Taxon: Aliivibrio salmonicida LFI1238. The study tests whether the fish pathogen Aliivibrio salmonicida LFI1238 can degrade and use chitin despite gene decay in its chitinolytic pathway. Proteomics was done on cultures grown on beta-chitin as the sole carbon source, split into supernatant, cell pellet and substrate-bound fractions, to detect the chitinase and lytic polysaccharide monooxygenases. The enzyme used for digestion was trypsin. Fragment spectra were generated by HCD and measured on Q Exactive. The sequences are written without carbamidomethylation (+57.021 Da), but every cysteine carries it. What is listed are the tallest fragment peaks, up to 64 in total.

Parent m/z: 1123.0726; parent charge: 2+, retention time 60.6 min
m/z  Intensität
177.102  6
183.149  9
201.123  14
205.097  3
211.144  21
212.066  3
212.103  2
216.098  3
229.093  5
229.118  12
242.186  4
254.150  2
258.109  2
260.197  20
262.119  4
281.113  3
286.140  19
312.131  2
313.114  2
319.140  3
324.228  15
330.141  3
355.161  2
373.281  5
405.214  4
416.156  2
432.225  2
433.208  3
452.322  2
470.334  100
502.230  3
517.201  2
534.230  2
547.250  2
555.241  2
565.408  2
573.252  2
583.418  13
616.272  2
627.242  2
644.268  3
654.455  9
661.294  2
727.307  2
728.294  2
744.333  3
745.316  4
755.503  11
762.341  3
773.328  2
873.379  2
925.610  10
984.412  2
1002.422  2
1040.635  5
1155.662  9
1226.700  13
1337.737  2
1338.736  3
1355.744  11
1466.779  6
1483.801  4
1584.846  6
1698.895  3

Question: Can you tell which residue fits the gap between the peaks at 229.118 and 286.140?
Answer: The gap is 57.022, which matches glycine (G), residue mass 57.021.

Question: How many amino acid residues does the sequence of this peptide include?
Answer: 21 residues.

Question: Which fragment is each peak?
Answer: 177.102 (internal GF-CO), 183.149 (internal LP-CO), 201.123 (a2), 205.097 (internal GF), 211.144 (internal LP), 216.098 (internal NT), 229.093 (internal NN), 229.118 (b2), 242.186 (y2-H2O), 258.109 (internal QE), 260.197 (y2), 262.119 (internal FN), 286.140 (b3), 312.131 (internal NNT-H2O), 319.140 (internal GFN), 324.228 (internal LPL), 330.141 (internal NNT), 373.281 (y3), 405.214 (a4), 432.225 (internal LGFN), 433.208 (b4), 452.322 (y4-H2O), 470.334 (y4), 547.250 (b5), 583.418 (y5), 644.268 (b6-NH3), 654.455 (y6), 661.294 (b6), 744.333 (b7-H2O), 745.316 (b7-NH3), 755.503 (y7), 762.341 (b7), 873.379 (b8-NH3), 925.610 (y9), 1002.422 (b9-NH3), 1040.635 (y10), 1155.662 (y11), 1226.700 (y12), 1337.737 (y13-H2O), 1338.736 (y13-H2O iso1), 1355.744 (y13), 1466.779 (y14-NH3), 1483.801 (y14), 1584.846 (y15), 1698.895 (y16)

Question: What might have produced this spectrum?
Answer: DLGFNNTQEADDGLTALPLLK
Est. probability: 99%
Runners-up: -